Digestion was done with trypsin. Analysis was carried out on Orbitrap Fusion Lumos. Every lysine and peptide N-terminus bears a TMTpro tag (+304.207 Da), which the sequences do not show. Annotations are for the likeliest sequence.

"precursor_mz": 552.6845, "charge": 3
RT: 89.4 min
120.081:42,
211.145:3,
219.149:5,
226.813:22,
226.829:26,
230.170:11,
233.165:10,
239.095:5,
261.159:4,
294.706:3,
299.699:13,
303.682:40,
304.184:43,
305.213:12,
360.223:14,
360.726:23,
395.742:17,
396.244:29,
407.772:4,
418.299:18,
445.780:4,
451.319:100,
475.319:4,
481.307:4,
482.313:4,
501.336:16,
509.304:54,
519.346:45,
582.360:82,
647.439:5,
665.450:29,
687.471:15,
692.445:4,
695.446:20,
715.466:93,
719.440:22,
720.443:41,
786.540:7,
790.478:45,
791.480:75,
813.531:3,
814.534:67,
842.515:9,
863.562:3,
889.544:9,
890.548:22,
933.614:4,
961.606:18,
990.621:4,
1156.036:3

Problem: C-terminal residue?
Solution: Lysine, K.

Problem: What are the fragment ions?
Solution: {"y(1)": 451.319, "y(2)": 582.360, "y(3)": 695.446, "y(4)": 842.515, "b(1)": 418.299, "b(2)": 519.346, "b(4)": 715.466, "b(5)": 814.534, "b(6)": 961.606, "b(2)-18": 501.336, "a(4)": 687.471, "a(5)": 786.540, "a(6)": 933.614, "internal-FI-28": 233.165, "internal-FI": 261.159, "imm(F)": 120.081, "intact tag": 305.213}

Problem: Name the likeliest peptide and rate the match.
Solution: ITPVVFIMK
Assignment confidence: 99%
Alternatives: n/a